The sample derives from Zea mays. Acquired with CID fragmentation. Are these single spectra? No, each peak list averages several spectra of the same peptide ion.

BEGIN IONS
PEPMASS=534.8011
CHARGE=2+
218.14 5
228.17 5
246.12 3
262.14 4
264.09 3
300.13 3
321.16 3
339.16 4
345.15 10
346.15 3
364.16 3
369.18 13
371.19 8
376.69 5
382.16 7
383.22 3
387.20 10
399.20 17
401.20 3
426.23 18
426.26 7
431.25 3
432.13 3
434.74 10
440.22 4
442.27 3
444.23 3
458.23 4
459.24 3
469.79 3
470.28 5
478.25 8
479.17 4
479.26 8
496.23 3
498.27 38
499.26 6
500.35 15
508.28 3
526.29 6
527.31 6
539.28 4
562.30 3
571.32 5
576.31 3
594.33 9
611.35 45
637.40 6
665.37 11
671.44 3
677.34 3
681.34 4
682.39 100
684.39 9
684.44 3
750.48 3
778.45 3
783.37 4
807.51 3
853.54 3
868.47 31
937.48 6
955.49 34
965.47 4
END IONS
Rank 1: LSWALVHSR
Reliability: 99%
PTMs: none
Order taken from the database: S8-R9
Fragment annotation: y2 at 262.14; int SWA at 345.15; int SWA 13C at 346.15; b3-H2O at 369.18; b3 at 387.20; y3 at 399.20; y7-NH3++ at 426.23; y7++ at 434.74; b4-H2O at 440.22; b4 at 458.23; y8++ at 478.25; y4 at 498.27; b5 at 571.32; y5-NH3 at 594.33; y5 at 611.35; y6-NH3 at 665.37; y6 at 682.39; y7 at 868.47; y8-H2O at 937.48; y8 at 955.49